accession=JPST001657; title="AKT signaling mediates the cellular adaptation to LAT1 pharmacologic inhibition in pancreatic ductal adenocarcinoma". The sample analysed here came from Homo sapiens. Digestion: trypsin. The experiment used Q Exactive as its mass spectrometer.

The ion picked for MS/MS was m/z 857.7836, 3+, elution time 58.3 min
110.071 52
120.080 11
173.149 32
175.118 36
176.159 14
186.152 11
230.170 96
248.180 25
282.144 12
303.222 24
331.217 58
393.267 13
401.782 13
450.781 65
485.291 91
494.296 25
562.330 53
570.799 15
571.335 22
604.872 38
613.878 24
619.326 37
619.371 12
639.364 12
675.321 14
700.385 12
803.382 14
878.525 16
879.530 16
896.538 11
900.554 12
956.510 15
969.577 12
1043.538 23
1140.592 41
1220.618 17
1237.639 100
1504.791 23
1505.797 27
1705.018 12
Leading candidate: [TMT6plex]-TPK[TMT6plex]DS[Phospho]PGIPPSANAHQLFR - 99%
Chemical formula: C106[13C]8H182N29[15N]2O34P; Calculated mass: 2570.3412 Da; Precursor mass error: -4.8 ppm; Cleavages seen: 10 of 18; Organism: Homo sapiens; Precursor neutral mass: 2570.329 Da; Order not shown by the fragments: P2-K3, P6-I8, A12-A14, H15-F18
Explained peaks: y11 (1237.64), cleaved tag (230.17), b5-H3PO4²⁺ (485.29), b4²⁺ (450.78), b1 (331.22), b7-H3PO4²⁺ (562.33), Imm-H (110.07), y10 (1140.59), y11²⁺ (619.33), y1 (175.12), y14 iso1 (1505.80), a1 (303.22), y9 (1043.54), y14 (1504.79), y11-NH3 (1220.62), y8 (956.51), y10²⁺ (570.80), b3²⁺ (393.27), internal PPS (282.14), y5 (700.39), b5-H3PO4 (969.58), b4 (900.55), Imm-F (120.08)